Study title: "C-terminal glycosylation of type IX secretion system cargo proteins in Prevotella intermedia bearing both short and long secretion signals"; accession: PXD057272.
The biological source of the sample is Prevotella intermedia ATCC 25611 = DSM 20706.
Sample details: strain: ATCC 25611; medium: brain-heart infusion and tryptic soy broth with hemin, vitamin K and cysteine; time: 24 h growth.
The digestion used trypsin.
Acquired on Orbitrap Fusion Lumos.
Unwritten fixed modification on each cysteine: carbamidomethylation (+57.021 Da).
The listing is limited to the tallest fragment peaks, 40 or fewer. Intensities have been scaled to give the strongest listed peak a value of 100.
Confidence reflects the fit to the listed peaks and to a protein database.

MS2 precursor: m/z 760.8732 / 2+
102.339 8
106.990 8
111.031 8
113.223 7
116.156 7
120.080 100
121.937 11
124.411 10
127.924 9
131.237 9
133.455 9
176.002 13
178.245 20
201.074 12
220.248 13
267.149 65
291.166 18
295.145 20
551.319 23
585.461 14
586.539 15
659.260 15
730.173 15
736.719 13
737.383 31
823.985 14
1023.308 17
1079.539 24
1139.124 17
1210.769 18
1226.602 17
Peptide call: FFFDNIADFIGSK
Conf.: fairly high
Modified residues: none
Explained intensity: 51%
Bond coverage: 5 of 12
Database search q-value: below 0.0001
Precursor neutral mass: 1519.732 Da
Assignments: y3 (291.166) | y5 (551.319) | y7 (737.383) | y10 (1079.539) | y11 (1226.602) | b2 (295.145) | a2 (267.149) | immonium F (120.080)